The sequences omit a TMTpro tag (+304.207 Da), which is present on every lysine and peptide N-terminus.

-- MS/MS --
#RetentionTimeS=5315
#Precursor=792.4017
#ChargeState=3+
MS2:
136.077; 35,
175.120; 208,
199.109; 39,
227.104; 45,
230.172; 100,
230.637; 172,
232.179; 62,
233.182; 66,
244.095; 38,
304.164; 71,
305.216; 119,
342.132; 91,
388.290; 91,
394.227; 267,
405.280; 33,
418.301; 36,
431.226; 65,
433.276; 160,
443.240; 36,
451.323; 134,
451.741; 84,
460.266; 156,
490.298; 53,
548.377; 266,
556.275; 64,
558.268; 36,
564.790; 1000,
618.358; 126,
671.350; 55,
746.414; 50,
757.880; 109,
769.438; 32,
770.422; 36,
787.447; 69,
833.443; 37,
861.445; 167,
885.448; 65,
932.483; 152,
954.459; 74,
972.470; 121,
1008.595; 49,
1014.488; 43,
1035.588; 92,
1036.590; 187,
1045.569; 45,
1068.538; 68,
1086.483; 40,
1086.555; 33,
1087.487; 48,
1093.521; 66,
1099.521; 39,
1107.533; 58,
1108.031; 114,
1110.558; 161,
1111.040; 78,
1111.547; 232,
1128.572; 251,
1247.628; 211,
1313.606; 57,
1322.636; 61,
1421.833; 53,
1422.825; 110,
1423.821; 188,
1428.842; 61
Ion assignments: y9(2+) 564.790 | y6(2+) 394.227 | y9 1128.572 | y9-NH3 1111.547 | b9 1247.628 | y1 175.120 | y3(2+) 230.637 | b5 861.445 | y9-H2O 1110.558 | b1 433.276 | y3 460.266 | b6 932.483 | b3 618.358 | whole tag 305.216 | y13(2+) 757.880 | int. DPE 342.132 | y7(2+) 451.741 | y2 304.164 | y6 787.447 | y7-NH3 885.448 | y9-NH3(2+) 556.275 | y11-NH3 1313.606 | y5-NH3 671.350 | b2 490.298 | b4 746.414 | b7 1045.569 | int. PE 227.104 | y8-NH3 1014.488 | int. PE-CO 199.109 | int. QD 244.095 | y6-NH3 770.422 | y3-NH3 443.240 | y4-NH3 558.268 | a1 405.280 | y6-H2O 769.438
Candidates:
- QGQQDALSDPEDVLDRER, probability 0.99
Modified residues: only the fixed ones

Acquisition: Sample species: Mus musculus. The sample: run type: fraction series; material: hippocampus; fraction: 13. The digestion used trypsin. The instrument in this experiment was Orbitrap Exploris 480; ions were fragmented by HCD.